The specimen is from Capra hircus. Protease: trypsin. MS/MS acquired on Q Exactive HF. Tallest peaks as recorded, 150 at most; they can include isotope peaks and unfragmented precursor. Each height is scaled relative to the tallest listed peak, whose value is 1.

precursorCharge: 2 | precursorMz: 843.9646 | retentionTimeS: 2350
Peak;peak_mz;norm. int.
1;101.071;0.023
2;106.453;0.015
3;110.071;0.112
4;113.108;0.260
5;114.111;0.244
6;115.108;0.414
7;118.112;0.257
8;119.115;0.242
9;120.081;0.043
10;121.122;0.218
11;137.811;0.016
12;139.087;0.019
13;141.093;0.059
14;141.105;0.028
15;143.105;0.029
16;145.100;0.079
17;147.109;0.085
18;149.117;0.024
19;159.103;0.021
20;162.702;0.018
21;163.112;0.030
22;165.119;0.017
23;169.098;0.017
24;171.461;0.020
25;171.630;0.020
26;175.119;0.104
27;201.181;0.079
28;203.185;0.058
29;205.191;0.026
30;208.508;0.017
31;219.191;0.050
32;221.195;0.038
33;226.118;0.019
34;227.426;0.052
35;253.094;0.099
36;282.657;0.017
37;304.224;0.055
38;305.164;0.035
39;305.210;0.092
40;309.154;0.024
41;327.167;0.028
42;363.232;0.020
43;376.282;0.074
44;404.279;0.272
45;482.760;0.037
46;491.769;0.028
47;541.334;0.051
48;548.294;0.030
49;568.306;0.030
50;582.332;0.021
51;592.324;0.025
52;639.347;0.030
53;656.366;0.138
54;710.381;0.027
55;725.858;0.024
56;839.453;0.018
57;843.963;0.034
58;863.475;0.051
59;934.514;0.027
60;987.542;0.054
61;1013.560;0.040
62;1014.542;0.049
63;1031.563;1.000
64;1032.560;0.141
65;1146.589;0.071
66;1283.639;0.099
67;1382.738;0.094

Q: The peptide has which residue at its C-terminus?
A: R, that is, arginine.

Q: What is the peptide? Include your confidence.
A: {"[+304.2054]-VHDPAGTLQAAFR": 0.99}

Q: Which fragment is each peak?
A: 101.07 Imm-Q, 110.07 Imm-H, 113.11 reporter ion, 114.11 reporter ion, 115.11 reporter ion, 118.11 reporter ion, 119.12 reporter ion, 121.12 reporter ion, 169.10 internal PA, 175.12 y1, 226.12 internal PAG, 253.09 internal HD, 305.16 y2-NH3, 305.21 tag ion, 327.17 internal PAGT, 376.28 a1, 404.28 b1, 482.76 b7-H2O²⁺, 491.77 b7²⁺, 541.33 b2, 568.31 internal PAGTLQ, 592.32 y5, 639.35 b10-NH3²⁺, 656.37 b3, 843.96 parent²⁺, 863.48 y8, 934.51 y9, 1013.56 y10-H2O, 1014.54 y10-NH3, 1031.56 y10, 1032.56 y10 isotope, 1146.59 y11, 1283.64 y12

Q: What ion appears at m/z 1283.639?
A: It is y12 at m/z 1283.639: the last 12 residues (HDPAGTLQAAFR), charge 1+.

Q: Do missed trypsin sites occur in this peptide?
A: There are none.